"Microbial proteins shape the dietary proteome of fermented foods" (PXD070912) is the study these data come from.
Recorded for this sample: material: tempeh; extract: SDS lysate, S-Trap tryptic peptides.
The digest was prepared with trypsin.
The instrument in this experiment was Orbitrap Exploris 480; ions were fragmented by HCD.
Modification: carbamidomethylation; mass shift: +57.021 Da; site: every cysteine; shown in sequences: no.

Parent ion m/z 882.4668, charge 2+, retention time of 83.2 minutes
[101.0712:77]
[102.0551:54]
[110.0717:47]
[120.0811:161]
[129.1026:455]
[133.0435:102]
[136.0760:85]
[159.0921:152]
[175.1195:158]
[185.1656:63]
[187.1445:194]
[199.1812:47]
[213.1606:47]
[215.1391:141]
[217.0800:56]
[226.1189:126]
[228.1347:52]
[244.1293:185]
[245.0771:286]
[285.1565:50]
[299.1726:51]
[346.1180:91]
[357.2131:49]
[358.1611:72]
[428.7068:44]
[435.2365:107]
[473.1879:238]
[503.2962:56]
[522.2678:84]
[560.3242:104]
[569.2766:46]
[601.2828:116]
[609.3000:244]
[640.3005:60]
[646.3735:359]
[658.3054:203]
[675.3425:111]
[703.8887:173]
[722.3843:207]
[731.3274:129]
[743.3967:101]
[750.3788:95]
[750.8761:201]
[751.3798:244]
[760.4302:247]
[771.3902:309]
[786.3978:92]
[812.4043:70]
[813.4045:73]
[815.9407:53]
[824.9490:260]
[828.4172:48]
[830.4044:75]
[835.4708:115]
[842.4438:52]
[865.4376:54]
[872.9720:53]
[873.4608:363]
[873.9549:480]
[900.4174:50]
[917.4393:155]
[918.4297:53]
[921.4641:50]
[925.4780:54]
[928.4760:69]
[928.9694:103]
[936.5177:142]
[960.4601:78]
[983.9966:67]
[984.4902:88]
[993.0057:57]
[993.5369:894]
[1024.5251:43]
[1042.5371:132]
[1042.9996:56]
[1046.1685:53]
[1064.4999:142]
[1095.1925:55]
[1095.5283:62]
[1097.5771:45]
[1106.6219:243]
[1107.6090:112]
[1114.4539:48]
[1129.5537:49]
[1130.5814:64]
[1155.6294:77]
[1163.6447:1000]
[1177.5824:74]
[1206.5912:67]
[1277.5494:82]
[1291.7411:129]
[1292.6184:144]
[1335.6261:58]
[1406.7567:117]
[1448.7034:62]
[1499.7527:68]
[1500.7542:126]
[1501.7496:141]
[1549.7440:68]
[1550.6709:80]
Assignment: N(+0.98)ELDKGIGTIISSPYR
ID confidence: 99%
Theoretical neutral mass: 1762.9101 Da | Share of listed intensity explained: 60% | Precursor neutral mass: 1762.919 Da
Ion assignments: imm E at 102.0551; imm Y at 136.0760; y1 at 175.1195; int TI-28 at 187.1445; int TI at 215.1391; a2 at 217.0800; int GIG at 228.1347; int DK at 244.1293; b2 at 245.0771; int LDK at 357.2131; b3 at 358.1611; y3 at 435.2365; b4 at 473.1879; y4 at 522.2678; b5 at 601.2828; y5 at 609.3000; b6-18 at 640.3005; y12^2 at 646.3735; b6 at 658.3054; y13^2 at 703.8887; y6 at 722.3843; a7 at 743.3967; y14^2 at 760.4302; b7 at 771.3902; b15-18^2 at 786.3978; y15-18^2 at 815.9407; y15^2 at 824.9490; b8 at 828.4172; y7 at 835.4708; p-18^2 at 873.4608; p-17^2 at 873.9549; y8 at 936.5177; y9 at 993.5369; b10-18 at 1024.5251; b10 at 1042.5371; y10 at 1106.6219; b11 at 1155.6294; y11 at 1163.6447; y12 at 1291.7411; y13 at 1406.7567